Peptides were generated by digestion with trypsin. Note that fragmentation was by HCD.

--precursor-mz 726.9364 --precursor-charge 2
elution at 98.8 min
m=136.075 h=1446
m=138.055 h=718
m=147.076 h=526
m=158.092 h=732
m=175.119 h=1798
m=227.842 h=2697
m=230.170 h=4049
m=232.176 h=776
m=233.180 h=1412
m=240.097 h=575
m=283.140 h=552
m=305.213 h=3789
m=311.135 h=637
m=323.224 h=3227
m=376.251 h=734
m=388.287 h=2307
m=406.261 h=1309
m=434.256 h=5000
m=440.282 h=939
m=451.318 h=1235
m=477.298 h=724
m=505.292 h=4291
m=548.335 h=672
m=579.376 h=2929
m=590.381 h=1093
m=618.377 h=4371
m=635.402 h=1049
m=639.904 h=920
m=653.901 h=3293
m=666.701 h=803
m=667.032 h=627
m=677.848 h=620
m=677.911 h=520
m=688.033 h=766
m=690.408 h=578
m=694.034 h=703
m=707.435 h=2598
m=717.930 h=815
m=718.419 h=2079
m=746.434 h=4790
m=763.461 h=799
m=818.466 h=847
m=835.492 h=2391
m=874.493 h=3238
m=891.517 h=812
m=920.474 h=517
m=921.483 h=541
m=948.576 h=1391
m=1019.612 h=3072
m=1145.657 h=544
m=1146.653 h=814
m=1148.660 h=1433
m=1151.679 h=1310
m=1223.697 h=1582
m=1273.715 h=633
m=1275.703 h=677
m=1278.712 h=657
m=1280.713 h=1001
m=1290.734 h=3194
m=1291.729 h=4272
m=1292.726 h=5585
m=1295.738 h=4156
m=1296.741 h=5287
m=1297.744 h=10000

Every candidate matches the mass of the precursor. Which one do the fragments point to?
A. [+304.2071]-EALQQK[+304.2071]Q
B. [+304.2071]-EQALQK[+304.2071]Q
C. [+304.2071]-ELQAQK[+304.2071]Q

Pick A, [+304.2071]-EALQQK[+304.2071]Q. Totals of matched b and y ions: 12 for A, 8 for B and 8 for C.

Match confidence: 0.99
Marked peaks:
b1: 434.256
b4: 746.434
b3: 618.377
b2: 505.292
intact tag: 305.213
b6(2+): 653.901
b5: 874.493
y6: 1019.612
y2: 579.376
y3: 707.435
y4: 835.492
p-NH3(2+): 718.419
y5: 948.576
a1: 406.261
a3: 590.381
y4-NH3: 818.466
p-H2O(2+): 717.930
a2: 477.298
y3-NH3: 690.408
y1: 147.076